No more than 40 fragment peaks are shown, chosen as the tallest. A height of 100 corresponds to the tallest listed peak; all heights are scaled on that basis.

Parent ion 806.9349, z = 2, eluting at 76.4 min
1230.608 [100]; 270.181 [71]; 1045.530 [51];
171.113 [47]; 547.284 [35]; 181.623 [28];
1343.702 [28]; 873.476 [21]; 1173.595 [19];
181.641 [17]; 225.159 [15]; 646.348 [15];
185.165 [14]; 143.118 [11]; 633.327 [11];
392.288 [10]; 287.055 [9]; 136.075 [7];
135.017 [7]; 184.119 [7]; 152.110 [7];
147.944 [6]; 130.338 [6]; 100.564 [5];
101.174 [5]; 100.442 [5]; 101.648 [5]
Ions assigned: 547.284 = y5, 646.348 = y6, 873.476 = y8, 1045.530 = y10, 1173.595 = y11, 1230.608 = y12, 1343.702 = y13, 171.113 = b2, 270.181 = b3, 143.118 = a2
Assignment: AVVIGQGDNLVGEVSR
Conf.: firm
Chemical formula: C68H117N21O24; Theoretical neutral mass: 1611.8580 Da; Mass error: -1.7 ppm; Share of listed intensity explained: 71%; Cleavages seen: 8 of 15

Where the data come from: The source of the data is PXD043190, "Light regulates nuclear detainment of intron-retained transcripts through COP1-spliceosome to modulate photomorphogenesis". Organism(s): Arabidopsis thaliana. Sample details: genotype: DCS1 overexpression (YFP tag); treatment: immunoprecipitation bait DCS1 (YFP tag). Digestion: trypsin. Setup: Orbitrap Fusion, HCD.